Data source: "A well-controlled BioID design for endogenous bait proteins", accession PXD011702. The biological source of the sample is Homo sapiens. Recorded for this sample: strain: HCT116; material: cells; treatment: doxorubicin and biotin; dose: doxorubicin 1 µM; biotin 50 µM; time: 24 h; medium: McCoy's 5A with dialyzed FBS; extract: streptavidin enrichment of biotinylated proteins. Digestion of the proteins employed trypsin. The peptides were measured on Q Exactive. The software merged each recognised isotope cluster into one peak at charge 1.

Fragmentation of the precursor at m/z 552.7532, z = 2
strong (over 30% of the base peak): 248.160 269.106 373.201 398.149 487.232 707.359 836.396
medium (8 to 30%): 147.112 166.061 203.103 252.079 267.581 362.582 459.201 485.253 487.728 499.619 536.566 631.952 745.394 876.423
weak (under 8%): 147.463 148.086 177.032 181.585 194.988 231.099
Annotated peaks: y(1) (147.112), y(2) (248.160), y(7) (707.359), y(8) (836.396), y(9)++ (487.232), b(2) (269.106), b(3) (398.149), ET-CO internal (203.103), ET internal (231.099)
Likeliest peptide: MHEATSAETK (confidence 99%)
Elemental formula: C44H73N13O18S; Mass error: +0.1 ppm; Explained intensity: 64%; Bonds covered: 5 of 9; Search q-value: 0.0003; Protein: Ubiquitin carboxyl-terminal hydrolase 28 (USP28, Q96RU2); Taxon: Homo sapiens; Precursor neutral mass: 1103.492 Da; Residues the ladder does not order: A4-E8